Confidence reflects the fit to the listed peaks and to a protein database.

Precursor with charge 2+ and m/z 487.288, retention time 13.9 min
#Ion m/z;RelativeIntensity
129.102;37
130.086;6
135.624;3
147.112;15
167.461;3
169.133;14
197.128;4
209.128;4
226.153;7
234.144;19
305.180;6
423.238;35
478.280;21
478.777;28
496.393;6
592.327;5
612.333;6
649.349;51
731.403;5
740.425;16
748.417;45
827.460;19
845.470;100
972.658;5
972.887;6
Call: KPVGSSLASK, 99%
Formula: C42H76N12O14
Monoisotopic mass: 972.5604 Da
Intensity explained: 93%
Bond coverage: 7 of 9
Protein's organism: Spironucleus salmonicida
Residues whose order the peaks leave open: S5-L7
Identified fragments:
147.112: y1
234.144: y2
305.180: y3
592.327: y6
649.349: y7
748.417: y8
845.470: y9
423.238: y9 2+
226.153: b2
740.425: b8
827.460: b9
129.102: y1-H2O
130.086: y1-NH3
209.128: b2-NH3
478.280: precursor-H2O 2+
478.777: precursor-NH3 2+
169.133: internal PV-CO
197.128: internal PV

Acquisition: This one is from Spironucleus salmonicida. The sample: extract: native anti-HA co-immunoprecipitation eluate. enzyme=trypsin. The mass spectrometer was Orbitrap Fusion Lumos.